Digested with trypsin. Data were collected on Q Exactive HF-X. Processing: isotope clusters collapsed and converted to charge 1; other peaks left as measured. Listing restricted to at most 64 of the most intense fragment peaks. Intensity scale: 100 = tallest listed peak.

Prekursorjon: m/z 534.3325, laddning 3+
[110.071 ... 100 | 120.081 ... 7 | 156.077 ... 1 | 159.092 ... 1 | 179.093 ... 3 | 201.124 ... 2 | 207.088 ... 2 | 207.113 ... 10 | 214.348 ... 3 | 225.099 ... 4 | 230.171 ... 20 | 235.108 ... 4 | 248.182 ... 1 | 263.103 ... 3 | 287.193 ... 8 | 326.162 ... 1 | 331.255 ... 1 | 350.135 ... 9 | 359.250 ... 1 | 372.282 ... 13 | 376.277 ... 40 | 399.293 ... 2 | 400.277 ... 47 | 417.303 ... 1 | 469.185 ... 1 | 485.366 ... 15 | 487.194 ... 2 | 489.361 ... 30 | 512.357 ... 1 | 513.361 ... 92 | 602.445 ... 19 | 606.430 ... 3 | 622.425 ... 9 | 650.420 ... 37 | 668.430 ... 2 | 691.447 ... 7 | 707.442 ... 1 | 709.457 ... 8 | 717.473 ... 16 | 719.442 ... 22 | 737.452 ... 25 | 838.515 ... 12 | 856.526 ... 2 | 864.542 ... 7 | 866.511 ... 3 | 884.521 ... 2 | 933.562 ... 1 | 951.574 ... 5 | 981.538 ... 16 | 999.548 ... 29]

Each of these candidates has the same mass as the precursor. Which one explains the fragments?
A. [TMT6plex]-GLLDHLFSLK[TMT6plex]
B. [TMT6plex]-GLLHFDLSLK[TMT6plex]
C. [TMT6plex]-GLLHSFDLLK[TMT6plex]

Chosen: C ([TMT6plex]-GLLHSFDLLK[TMT6plex]). b and y ions matched in the spectrum: 5 for A, 7 for B and 13 for C.

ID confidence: 99%
Ions assigned:
y1 376.28
y2 489.36
y3 602.45
y4 717.47
y5 864.54
y6 951.57
b1 287.19
b2 400.28
b3 513.36
b4 650.42
b5 737.45
b6 884.52
b7 999.55
y1-NH3 359.25
y6-H2O 933.56
b5-H2O 719.44
b6-H2O 866.51
b7-H2O 981.54
a2 372.28
a3 485.37
a4 622.43
a5 709.46
a6 856.53
internal HS-H2O 207.09
internal SF-CO 207.11
internal HS 225.10
internal SF 235.11
internal FD 263.10
internal SFD 350.14
internal HSFD 487.19
imm. H 110.07
imm. F 120.08
tag ion 230.17